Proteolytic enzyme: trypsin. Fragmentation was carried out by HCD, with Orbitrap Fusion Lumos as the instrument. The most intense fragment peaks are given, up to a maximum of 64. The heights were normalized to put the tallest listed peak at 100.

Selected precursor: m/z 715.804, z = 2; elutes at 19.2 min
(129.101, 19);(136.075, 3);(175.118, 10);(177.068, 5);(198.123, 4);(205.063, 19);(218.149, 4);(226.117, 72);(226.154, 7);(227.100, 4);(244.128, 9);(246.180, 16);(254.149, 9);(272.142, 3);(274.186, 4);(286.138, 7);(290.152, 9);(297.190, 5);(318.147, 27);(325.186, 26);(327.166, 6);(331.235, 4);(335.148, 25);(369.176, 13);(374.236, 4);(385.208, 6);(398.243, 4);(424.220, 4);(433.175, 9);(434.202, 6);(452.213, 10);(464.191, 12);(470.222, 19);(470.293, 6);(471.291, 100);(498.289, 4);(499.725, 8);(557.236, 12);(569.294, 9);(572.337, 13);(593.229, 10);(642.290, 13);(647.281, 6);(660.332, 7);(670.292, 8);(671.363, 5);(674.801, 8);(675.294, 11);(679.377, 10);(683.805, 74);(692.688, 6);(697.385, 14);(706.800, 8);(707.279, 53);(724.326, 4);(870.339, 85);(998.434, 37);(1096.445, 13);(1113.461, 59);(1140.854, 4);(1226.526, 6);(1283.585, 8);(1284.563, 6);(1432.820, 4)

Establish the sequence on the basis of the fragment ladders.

The neutral mass calculated from the precursor m/z 715.804 and charge 2+ is 1429.593 Da.

The y series is read from the C-terminus and starts from water plus a proton (19.018):
y1 175.118: +156.100 = R
y2 335.148: +160.030 = C(+57.02)
y3 464.191: +129.043 = E
y4 593.229: +129.038 = E
y5 707.279: +114.050 = N
y6 870.339: +163.060 = Y
y7 998.434: +128.095 = K
y8 1113.461: +115.027 = D
y9 1226.526: +113.065 = L/I
Last y ion to whole peptide (MH+): 204.07 = a gap that fits F + G, or G + M(+15.99) (order open)

Reading the b ions from the N-terminus, with a proton (1.007) as the start:
b2 205.063: +204.056 = a gap that fits G + M(+15.99) (order open)
b3 318.147: +113.084 = L/I
b4 433.175: +115.028 = D
b6 724.326: +291.151 = a gap that fits K + Y (order open)
b? 1096.445: +372.119 = a stretch that the mass alone does not identify
Remaining mass between the last b ion and MH+ - H2O: 316.15 = a gap that fits C(+57.02) + R (order open)

Result: {204.056}LDKYNEEC(+57.02)R, incomplete where a mass is shown. I and L are not distinguished.

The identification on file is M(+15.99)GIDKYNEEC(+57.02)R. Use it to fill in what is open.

M(+15.99)G accounts for the 204.056 gap (calc. 204.057).
Calculated mass 1429.597 Da; observed 1429.593 Da.

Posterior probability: 99%
Assignments:
175.118  y1
335.148  y2
464.191  y3
593.229  y4
707.279  y5
870.339  y6
998.434  y7
499.725  y7^2
1113.461  y8
557.236  y8^2
1226.526  y9
1283.585  y10
642.290  y10^2
205.063  b2
318.147  b3
433.175  b4
724.326  b6
1096.445  b9
254.149  b3-CH4SO
369.176  b4-CH4SO
660.332  b6-CH4SO
177.068  a2
290.152  a3
683.805  precursor-CH4SO^2
706.800  precursor-H2O^2
244.128  int DK
286.138  int GID
136.075  imm(Y)